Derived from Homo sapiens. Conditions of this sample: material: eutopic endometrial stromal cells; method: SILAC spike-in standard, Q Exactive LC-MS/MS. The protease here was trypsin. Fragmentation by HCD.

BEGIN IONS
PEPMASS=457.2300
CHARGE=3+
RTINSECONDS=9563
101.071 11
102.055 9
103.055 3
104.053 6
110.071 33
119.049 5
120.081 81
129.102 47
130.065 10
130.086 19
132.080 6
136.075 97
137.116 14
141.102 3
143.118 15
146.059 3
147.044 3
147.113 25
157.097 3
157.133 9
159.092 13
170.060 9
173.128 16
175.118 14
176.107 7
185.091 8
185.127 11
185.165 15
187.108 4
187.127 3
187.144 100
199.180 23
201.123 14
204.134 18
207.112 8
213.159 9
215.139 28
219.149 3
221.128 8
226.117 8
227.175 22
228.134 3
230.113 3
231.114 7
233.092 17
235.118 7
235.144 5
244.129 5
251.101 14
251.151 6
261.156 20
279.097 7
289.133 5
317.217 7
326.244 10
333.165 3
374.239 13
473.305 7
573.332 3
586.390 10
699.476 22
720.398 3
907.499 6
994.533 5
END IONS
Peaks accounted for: 147.113 is y1; 204.134 is y2; 317.217 is y3; 907.499 is y7; 994.533 is y8; 279.097 is b2; 129.102 is y1-H2O; 130.086 is y1-NH3; 187.108 is y2-NH3; 251.101 is a2; 102.055 is Imm-E; 120.081 is Imm-F; 136.075 is Imm-Y; 159.092 is Imm-W
Interpretation: YDPSKEWFLGK
Estimated probability: 99%
Formula: C66H92N14O18; Monoisotopic mass: 1368.6714 Da; Matched intensity: 38%; Bonds covered: 6 of 10; Protein: Beta-1,3-glucosyltransferase (B3GLCT, Q6Y288); Taxon: Homo sapiens; Order taken from the database: Y1-D2, K5-F8